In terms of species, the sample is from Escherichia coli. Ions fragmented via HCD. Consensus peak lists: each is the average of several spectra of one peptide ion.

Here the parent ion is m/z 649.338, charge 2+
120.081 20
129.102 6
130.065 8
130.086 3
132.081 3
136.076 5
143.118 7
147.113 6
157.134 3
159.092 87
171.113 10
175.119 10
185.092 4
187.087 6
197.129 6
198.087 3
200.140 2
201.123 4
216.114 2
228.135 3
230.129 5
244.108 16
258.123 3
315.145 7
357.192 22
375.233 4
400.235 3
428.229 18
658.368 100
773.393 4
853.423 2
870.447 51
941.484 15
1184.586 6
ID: IGWAPDPWSLR (almost certain)
Mods: none; Formula: C62H88N16O15; Explained intensity: 83%; Backbone bonds with an ion: 8 of 10
Fragment matches:
658.368	y5
159.092	imm(W)
870.447	y7
357.192	b3
428.229	b4
244.108	int. GW
941.484	y8
171.113	b2
175.119	y1
315.145	int. GWA
143.118	a2
1184.586	y10
230.129	int. WA-CO
773.393	y6
201.123	int. SL
375.233	y3
400.235	a4
258.123	int. WA
216.114	int. GW-CO
853.423	y7-NH3